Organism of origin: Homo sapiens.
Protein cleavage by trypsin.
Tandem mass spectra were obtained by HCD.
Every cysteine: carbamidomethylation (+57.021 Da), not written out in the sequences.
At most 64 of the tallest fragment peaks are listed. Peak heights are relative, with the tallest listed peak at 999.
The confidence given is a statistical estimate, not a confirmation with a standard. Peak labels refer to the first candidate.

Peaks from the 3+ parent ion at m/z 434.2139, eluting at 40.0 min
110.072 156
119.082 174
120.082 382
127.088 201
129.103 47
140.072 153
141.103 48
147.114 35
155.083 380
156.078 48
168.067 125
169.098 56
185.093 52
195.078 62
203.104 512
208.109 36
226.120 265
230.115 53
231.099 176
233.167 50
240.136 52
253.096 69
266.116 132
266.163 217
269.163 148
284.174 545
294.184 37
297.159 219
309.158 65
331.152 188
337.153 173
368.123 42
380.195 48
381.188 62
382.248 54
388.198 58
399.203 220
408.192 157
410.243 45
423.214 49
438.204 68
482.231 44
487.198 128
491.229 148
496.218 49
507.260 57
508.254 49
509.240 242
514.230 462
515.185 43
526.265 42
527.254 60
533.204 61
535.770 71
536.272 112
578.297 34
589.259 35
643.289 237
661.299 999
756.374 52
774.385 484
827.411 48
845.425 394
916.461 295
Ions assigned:
m/z 110.07: immonium H
m/z 120.08: immonium F
m/z 127.09: internal GP-CO
m/z 129.10: y1-H2O
m/z 141.10: internal PA-CO
m/z 147.11: y1
m/z 155.08: internal GP
m/z 169.10: internal PA
m/z 203.10: a2
m/z 226.12: internal GPA
m/z 231.10: b2
m/z 240.14: internal PAA
m/z 253.10: internal DH
m/z 266.16: y2-H2O
m/z 284.17: y2
m/z 297.16: internal GPAA
m/z 331.15: y5²⁺
m/z 368.12: internal DDH
m/z 381.19: y3-H2O
m/z 399.20: y3
m/z 423.21: y7²⁺
m/z 438.20: b5-H2O
m/z 496.22: y4-H2O
m/z 507.26: y9²⁺
m/z 509.24: b6-H2O
m/z 514.23: y4
m/z 527.25: b6
m/z 535.77: y10²⁺
m/z 643.29: y5-H2O
m/z 661.30: y5
m/z 756.37: y6-H2O
m/z 774.39: y6
m/z 827.41: y7-H2O
m/z 845.43: y7
m/z 916.46: y8
Candidate peptides: {"TQ[+0.9840]GPAALFDDHK": "99%"}
Calculated mass: 1299.6095 Da; Precursor mass error: +7.9 ppm; Intensity explained: 76%; Bonds covered: 10 of 11; Protein match: Protein-arginine deiminase type-3 (PADI3, Q9ULW8); Position in protein: 187-198; Precursor neutral mass: 1299.620 Da; Stretches of unproven order: T1-Q2